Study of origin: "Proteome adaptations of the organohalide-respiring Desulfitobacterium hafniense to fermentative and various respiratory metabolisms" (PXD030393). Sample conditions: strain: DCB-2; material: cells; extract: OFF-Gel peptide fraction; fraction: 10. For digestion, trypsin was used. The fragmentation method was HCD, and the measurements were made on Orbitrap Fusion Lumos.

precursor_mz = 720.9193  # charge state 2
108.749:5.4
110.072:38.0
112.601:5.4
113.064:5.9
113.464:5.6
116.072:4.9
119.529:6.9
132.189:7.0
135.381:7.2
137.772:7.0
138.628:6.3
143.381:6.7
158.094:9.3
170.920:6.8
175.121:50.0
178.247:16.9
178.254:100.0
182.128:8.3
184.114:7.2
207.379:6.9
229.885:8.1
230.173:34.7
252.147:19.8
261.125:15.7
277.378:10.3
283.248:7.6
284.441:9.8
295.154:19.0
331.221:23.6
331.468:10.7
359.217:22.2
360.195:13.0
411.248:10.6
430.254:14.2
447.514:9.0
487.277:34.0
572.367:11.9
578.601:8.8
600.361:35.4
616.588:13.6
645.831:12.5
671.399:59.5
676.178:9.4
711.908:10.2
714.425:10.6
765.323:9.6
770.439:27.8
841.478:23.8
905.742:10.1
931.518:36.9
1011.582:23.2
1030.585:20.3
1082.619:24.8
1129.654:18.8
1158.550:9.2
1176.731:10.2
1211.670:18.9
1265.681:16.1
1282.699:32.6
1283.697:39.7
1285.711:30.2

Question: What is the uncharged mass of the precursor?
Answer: Result 1439.824 Da; calc: (m/z − 1.00728) × 2.

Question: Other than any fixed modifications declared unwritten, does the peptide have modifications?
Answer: Yes. On the peptide: a TMT 6/10/11-plex tag on the N-terminus.

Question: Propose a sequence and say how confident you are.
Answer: [TMT6plex]-EAGLAPYVVHR
Reliability: confident, 99%

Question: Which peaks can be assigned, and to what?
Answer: 175.121 [y(1) +R] | 411.248 [y(3) +VH] | 770.439 [y(6) +PYV] | 841.478 [y(7) +A] | 1011.582 [y(9) +GL] | 1082.619 [y(10) +A] | 359.217 [b(1) +[TMT6plex]-E] | 430.254 [b(2) +A] | 487.277 [b(3) +G] | 600.361 [b(4) +L] | 671.399 [b(5) +A] | 931.518 [b(7) +PY] | 1030.585 [b(8) +V] | 1129.654 [b(9) +V] | 158.094 [y(1)-NH3] | 295.154 [y(2)-NH3] | 331.221 [a(1)] | 572.367 [a(4)] | 711.908 [precursor-H2O²⁺] | 261.125 [int PY] | 360.195 [int PYV] | 110.072 [Imm-H] | 230.173 [tag ion]

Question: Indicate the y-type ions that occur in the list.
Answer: y1, y3, y6, y7, y9 and y10.

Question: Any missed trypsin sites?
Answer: None present.

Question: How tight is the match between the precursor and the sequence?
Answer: Referenced to the computed m/z of 720.9117, the error is +10.6 ppm.

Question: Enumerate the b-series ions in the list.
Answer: b1, b2, b3, b4, b5, b7, b8 and b9.